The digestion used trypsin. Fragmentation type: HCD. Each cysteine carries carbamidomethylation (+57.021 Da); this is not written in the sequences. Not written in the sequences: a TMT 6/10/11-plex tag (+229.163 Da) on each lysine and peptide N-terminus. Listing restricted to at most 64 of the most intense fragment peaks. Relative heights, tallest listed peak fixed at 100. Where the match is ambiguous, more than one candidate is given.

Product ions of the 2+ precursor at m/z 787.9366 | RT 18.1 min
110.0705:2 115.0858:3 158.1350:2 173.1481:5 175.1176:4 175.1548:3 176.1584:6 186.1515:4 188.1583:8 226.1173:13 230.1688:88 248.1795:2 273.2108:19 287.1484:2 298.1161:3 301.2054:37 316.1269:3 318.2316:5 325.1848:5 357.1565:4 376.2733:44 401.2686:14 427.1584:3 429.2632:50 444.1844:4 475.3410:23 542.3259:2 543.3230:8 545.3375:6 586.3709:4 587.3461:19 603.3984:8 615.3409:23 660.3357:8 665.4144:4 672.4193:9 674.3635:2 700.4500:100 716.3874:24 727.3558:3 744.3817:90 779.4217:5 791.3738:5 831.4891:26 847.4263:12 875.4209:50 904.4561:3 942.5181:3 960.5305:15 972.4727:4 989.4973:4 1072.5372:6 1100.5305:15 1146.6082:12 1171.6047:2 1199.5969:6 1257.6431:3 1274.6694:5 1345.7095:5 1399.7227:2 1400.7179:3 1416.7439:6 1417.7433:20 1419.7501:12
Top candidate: AQWEMPQVK
How sure: 99%
Other candidates: n/a
Mods: only the fixed ones; Formula: C66[13C]8H117N15[15N]2O18S; Cleavages seen: 8 of 8; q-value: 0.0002; Precursor neutral mass: 1573.859 Da; Stretches of unproven order: none
Peaks accounted for: 376.27 y1, 475.34 y2, 603.40 y3, 700.45 y4, 831.49 y5, 960.53 y6, 1146.61 y7, 1274.67 y8, 301.21 b1, 429.26 b2, 615.34 b3, 744.38 b4, 875.42 b5, 972.47 b6, 1100.53 b7, 1199.60 b8, 586.37 y3-NH3, 942.52 y6-H2O, 1257.64 y8-NH3, 727.36 b4-NH3, 273.21 a1, 401.27 a2, 587.35 a3, 716.39 a4, 847.43 a5, 1072.54 a7, 1171.60 a8, 779.42 p-NH3++, 226.12 int. PQ, 298.12 int. WE-H2O, 316.13 int. WE, 325.18 int. PQV, 357.16 int. MPQ, 444.18 int. QWE, 230.17 cleaved tag